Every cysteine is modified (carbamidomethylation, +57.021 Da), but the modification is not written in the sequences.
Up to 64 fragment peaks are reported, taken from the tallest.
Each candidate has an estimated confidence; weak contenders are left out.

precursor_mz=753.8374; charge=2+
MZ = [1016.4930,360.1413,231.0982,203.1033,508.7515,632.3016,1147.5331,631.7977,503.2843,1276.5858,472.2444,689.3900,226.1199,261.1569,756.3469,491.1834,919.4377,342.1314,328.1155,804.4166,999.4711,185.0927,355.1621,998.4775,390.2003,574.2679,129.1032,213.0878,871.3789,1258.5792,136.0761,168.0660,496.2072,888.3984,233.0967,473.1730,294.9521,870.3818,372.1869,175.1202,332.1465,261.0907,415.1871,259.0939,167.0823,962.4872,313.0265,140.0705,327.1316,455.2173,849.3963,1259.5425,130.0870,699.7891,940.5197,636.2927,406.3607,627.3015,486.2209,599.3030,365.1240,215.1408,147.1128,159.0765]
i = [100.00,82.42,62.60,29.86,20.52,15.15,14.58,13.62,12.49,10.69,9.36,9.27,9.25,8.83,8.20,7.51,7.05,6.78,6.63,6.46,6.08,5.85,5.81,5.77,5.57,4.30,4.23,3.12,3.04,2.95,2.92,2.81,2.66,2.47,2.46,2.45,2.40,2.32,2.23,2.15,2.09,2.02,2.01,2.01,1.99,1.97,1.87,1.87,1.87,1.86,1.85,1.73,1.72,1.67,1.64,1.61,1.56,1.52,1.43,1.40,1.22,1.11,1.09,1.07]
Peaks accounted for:
mz,ion
147.1128,y1
261.1569,y2
390.2003,y3
503.2843,y4
689.3900,y6
804.4166,y7
919.4377,y8
1016.4930,y9
508.7515,y9^2
1147.5331,y10
574.2679,y10^2
1276.5858,y11
231.0982,b2
360.1413,b3
491.1834,b4
129.1032,y1-H2O
130.0870,y1-NH3
372.1869,y3-H2O
998.4775,y9-H2O
999.4711,y9-NH3
1258.5792,y11-H2O
1259.5425,y11-NH3
213.0878,b2-H2O
342.1314,b3-H2O
473.1730,b4-H2O
203.1033,a2
332.1465,a3
233.0967,internal EM-CO
259.0939,internal EE
261.0907,internal EM
328.1155,internal PN(deam)D
627.3015,internal PN(deam)DSVL
Peptide call: TEEMPN(deam)DSVLENK
Match confidence: 99%
Also possible: none
Modified residues: deamidation on N6
Chemical formula: C61H99N15O27S
Theoretical neutral mass: 1505.6556 Da
Precursor mass error: +3.1 ppm
Cleavages seen: 10 of 12
From protein: Nuclear autoantigenic sperm protein (NASP, P49321)
Location: 490-502
Stretches of unproven order: T1-E2, S8-V9

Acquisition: Sample source (organism): Homo sapiens. The enzyme used for digestion was trypsin. The method of fragmentation was HCD.